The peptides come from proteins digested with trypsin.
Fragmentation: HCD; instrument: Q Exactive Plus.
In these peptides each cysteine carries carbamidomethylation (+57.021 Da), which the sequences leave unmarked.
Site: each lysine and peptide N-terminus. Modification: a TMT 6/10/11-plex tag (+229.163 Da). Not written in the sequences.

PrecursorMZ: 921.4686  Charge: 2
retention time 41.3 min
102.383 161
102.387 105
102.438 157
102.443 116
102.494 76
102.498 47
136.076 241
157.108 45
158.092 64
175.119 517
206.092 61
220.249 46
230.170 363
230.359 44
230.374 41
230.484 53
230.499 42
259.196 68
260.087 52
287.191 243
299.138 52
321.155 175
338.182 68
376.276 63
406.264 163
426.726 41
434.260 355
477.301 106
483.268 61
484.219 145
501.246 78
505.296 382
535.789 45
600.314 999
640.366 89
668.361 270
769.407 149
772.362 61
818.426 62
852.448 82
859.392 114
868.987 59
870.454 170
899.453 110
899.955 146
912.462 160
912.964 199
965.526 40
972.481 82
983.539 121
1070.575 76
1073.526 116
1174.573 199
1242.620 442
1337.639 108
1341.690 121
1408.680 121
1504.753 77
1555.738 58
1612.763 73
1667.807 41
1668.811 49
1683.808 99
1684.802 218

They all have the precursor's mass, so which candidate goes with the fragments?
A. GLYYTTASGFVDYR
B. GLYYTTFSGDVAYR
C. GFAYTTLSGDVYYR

C
The number of matched b and y ions is 6 for A, 6 for B and 24 for C.

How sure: very high, 99%
Marked peaks: imm. Y at 136.076; y1-H2O+ at 157.108; y1-NH3+ at 158.092; y1+ at 175.119; whole tag at 230.170; a1+ at 259.196; internal SGD at 260.087; b1+ at 287.191; y2-NH3+ at 321.155; y2+ at 338.182; a2+ at 406.264; b2+ at 434.260; a3+ at 477.301; y3-NH3+ at 484.219; y3+ at 501.246; b3+ at 505.296; y4+ at 600.314; a4+ at 640.366; b4+ at 668.361; b5+ at 769.407; y6+ at 772.362; b6-H2O+ at 852.448; y7+ at 859.392; b6+ at 870.454; parent-H2O++ at 912.462; parent-H2O++ isotope at 912.964; b7-H2O+ at 965.526; y8+ at 972.481; b7+ at 983.539; b8+ at 1070.575; y9+ at 1073.526; y10+ at 1174.573; b10+ at 1242.620; y11+ at 1337.639; b11+ at 1341.690; y12+ at 1408.680; b12+ at 1504.753; y13+ at 1555.738; b13+ at 1667.807; b13+ isotope at 1668.811